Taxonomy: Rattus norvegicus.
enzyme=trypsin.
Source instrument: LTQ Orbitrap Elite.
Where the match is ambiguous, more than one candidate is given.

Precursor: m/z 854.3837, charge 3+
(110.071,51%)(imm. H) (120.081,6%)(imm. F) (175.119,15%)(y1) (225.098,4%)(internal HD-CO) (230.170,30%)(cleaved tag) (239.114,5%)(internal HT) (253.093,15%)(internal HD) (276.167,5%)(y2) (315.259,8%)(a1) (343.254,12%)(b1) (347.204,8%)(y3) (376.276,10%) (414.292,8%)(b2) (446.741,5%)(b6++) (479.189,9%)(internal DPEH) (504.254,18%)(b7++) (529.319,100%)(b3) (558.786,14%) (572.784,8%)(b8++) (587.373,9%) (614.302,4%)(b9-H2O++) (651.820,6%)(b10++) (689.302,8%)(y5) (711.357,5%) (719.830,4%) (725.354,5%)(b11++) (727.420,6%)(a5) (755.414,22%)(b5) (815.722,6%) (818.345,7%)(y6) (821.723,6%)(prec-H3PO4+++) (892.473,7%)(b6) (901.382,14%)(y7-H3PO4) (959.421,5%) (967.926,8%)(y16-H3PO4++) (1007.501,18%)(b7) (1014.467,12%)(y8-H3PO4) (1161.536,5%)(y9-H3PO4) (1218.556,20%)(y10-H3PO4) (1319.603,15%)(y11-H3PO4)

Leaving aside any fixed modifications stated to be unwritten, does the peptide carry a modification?
Yes, modified as follows: a TMT 6/10/11-plex tag on the N-terminus, phosphorylation on T13 and phosphorylation on Y15.

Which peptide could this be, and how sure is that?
{"[+229.1629]-IADPEHDHTGFLT[+79.9663]EY[+79.9663]VATR": "99%"}

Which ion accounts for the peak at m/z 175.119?
The identity of the m/z 175.119 peak is y1: the last residue (R), charge 1+.

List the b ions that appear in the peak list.
b1, b2, b3, b5, b6, b7, b8, b10 and b11.